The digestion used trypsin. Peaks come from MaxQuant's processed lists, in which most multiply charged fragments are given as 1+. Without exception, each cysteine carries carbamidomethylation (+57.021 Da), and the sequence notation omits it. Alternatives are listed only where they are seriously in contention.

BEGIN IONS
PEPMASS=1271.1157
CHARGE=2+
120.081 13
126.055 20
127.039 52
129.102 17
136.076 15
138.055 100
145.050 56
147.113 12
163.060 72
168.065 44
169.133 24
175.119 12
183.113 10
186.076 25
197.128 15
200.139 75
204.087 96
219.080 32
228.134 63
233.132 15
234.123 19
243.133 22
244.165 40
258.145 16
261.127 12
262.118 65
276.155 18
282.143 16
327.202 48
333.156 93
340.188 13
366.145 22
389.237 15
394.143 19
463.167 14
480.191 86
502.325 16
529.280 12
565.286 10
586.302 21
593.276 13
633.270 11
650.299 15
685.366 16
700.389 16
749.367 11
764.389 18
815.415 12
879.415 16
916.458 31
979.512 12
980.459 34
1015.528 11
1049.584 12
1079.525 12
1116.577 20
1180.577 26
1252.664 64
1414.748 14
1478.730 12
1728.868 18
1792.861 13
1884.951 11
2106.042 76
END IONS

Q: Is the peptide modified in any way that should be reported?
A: Yes; oxidation on M4 and oxidation on M19.

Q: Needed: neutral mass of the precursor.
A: Mass (neutral) 2540.217 Da, computed as (m/z − 1.00728) × 2.

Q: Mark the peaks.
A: 147.11 [y1] | 276.16 [y2] | 389.24 [y3] | 502.33 [y4] | 764.39 [y6] | 879.42 [y7] | 980.46 [y8] | 1079.53 [y9] | 1180.58 [y10] | 1478.73 [y13] | 1792.86 [y17] | 262.12 [b2] | 333.16 [b3] | 480.19 [b4] | 593.28 [b5] | 650.30 [b6] | 749.37 [b7] | 129.10 [y1-H2O] | 258.15 [y2-H2O] | 700.39 [y6-CH4SO] | 815.42 [y7-CH4SO] | 916.46 [y8-CH4SO] | 1015.53 [y9-CH4SO] | 1116.58 [y10-CH4SO] | 1414.75 [y13-CH4SO] | 1728.87 [y17-CH4SO] | 1884.95 [y19-CH4SO] | 463.17 [b4-NH3] | 529.28 [b5-CH4SO] | 586.30 [b6-CH4SO] | 633.27 [b6-NH3] | 685.37 [b7-CH4SO] | 234.12 [a2] | 228.13 [internal VGA] | 327.20 [internal IGVG] | 120.08 [Imm-F]

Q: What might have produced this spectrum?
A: NFAM[Oxidation]IGVGAADGQITVTDM[Oxidation]DLIEK - 99%

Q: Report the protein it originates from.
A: E1 ubiquitin-activating enzyme (LOC118269427, A0A2H1X2R9, Spodoptera frugiperda), residues 476 to 499.

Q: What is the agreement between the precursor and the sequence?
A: +1.2 ppm, based on a calculated m/z of 1271.1142.

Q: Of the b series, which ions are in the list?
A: b2, b3, b4, b5, b6 and b7.